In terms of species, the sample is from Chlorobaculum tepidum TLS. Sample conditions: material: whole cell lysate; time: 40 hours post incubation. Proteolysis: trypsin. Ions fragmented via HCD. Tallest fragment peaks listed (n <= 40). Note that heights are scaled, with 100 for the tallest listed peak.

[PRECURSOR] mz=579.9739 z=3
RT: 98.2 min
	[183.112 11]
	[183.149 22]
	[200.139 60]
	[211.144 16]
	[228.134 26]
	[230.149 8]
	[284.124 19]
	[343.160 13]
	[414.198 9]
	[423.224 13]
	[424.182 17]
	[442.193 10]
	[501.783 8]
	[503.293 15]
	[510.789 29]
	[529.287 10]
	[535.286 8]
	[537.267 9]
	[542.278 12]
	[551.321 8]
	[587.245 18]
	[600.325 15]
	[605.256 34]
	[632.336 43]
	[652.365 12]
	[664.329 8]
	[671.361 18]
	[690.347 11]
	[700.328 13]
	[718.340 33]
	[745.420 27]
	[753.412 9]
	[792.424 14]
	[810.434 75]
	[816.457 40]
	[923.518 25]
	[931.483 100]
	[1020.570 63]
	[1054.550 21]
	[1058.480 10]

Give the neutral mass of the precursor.
1736.900 Da, found by subtracting 1.00728 from the m/z and multiplying the difference by 3.

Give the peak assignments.
y3 423.224 | y4 551.321 | y5 652.365 | y6 753.412 | y7 810.434 | y8 923.518 | y9 1020.570 | y9^2 510.789 | y12^2 671.361 | y15^3 542.278 | b2 211.144 | b7 718.340 | y7-18 792.424 | y9-18^2 501.783 | b6-18 537.267 | b7-18 700.328 | a2 183.149 | a7 690.347 | internal-TK 230.149 | internal-PAD 284.124 | internal-PADGT 442.193 | internal-PADGTY 605.256

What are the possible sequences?
LPADGTYPLGTTKFEK, very high
Probably mixed in: NLDAIEQSIR [z=2] - b2 228.134 | b3 343.160 | b4 414.198 | y4 503.293 | y5 632.336 | y6 745.420 | y7 816.457 | y8 931.483